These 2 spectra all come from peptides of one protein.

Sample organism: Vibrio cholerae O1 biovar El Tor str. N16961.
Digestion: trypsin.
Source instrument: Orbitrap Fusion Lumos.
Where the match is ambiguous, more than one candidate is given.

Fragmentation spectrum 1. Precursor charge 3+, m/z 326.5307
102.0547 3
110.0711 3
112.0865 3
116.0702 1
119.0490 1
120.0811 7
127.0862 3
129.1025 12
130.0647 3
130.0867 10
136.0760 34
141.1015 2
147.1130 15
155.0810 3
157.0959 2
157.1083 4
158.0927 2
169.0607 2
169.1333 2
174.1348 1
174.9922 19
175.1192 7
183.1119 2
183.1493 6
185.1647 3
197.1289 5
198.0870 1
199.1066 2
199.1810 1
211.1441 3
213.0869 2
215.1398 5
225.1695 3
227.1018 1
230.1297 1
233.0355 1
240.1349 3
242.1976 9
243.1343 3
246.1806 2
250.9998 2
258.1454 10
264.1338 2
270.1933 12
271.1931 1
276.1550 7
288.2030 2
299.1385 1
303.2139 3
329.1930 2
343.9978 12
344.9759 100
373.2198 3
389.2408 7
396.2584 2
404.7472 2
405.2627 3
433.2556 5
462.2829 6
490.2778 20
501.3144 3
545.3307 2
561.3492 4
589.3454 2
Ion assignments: y_1 = 147.1130 | y_2 = 276.1550 | y_3 = 389.2408 | y_5 = 545.3307 | b_2 = 270.1933 | b_3 = 433.2556 | b_4 = 490.2778 | b_5 = 589.3454 | y_1-H2O = 129.1025 | y_1-NH3 = 130.0867 | y_2-H2O = 258.1454 | b_2-NH3++ = 127.0862 | a_2 = 242.1976 | a_3 = 405.2627 | a_4 = 462.2829 | a_5 = 561.3492 | Imm-E = 102.0547 | Imm-R-NH3 = 112.0865 | Imm-Y = 136.0760
Likeliest peptide: RIYGVLEK - very high

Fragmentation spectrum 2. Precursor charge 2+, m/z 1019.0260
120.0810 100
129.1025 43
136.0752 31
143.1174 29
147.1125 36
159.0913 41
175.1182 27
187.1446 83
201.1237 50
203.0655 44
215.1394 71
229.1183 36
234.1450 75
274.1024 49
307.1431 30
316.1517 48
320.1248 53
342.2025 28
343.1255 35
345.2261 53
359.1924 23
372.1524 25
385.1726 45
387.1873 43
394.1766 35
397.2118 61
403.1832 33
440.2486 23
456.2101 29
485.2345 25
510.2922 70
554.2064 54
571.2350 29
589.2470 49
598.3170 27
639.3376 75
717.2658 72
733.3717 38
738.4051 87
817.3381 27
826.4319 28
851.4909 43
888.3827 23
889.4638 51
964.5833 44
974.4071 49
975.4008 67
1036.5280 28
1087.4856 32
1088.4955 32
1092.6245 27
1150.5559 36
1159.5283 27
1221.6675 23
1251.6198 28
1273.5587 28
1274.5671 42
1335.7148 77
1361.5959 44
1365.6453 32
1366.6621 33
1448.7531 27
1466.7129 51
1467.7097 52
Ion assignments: y_1 = 147.1125 | y_2 = 234.1450 | y_3 = 397.2118 | y_4 = 510.2922 | y_5 = 639.3376 | y_6 = 738.4051 | y_7 = 851.4909 | y_8 = 964.5833 | y_9 = 1092.6245 | y_10 = 1221.6675 | y_11 = 1335.7148 | b_2 = 203.0655 | b_3 = 316.1517 | b_4 = 403.1832 | b_6 = 589.2470 | y_1-H2O = 129.1025 | b_4-H2O = 385.1726 | b_5-H2O = 456.2101 | b_6-H2O = 571.2350 | int SAD = 274.1024 | int IVE = 342.2025 | int NEQ = 372.1524 | int DLSA = 387.1873 | int INEQ = 485.2345 | Imm-Y = 136.0752
Likeliest peptide: SDLSADINEQLIVELYSK - very high

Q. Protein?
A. Small ribosomal subunit protein uS4 (rpsD, Q9KP07).

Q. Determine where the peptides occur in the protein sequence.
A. RIYGVLEK (63-70), SDLSADINEQLIVELYSK (189-206).

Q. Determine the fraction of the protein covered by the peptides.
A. 26 of 206 residues (13%).